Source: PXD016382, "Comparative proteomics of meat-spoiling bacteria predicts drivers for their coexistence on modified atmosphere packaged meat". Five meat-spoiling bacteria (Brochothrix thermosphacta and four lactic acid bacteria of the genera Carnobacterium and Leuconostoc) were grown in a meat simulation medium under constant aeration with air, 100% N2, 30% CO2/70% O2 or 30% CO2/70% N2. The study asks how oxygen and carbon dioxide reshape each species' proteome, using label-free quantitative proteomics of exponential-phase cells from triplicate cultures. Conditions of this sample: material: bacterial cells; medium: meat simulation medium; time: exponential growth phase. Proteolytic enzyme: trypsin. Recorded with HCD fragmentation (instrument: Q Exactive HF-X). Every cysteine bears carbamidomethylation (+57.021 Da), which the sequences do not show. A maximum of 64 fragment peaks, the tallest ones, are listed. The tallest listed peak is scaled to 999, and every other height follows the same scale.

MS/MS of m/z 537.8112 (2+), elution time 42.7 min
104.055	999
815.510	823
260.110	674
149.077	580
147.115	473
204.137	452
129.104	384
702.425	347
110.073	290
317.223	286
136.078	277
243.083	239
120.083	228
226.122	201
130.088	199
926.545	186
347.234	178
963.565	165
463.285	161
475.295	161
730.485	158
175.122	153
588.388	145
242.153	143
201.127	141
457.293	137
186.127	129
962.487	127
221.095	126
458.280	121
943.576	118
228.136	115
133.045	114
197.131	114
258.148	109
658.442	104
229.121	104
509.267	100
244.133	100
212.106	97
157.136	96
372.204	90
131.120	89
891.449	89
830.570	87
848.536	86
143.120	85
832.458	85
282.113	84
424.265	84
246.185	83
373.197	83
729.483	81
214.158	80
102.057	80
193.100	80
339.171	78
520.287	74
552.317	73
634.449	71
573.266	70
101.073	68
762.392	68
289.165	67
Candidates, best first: {"MQLNIQTVK": "almost certain"}
Mods: none
Formula: C46H83N13O14S
Precursor error: +16.3 ppm
Matched intensity: 48%
Cleavages seen: 7 of 8
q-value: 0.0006
Order not fixed by the main ion series: N4-I5
Fragment annotation: 104.055: immonium M; 815.510: y7; 260.110: b2; 147.115: y1; 129.104: y1-H2O; 702.425: y6; 243.083: b2-NH3; 130.088: y1-NH3; 926.545: y8-NH3; 347.234: y3; 463.285: y8-H2O^2; 475.295: y4; 242.153: internal-QL; 201.127: internal-TV; 943.576: y8; 228.136: internal-LN; 246.185: y2; 373.197: b3; 214.158: internal-QL-CO; 101.073: immonium Q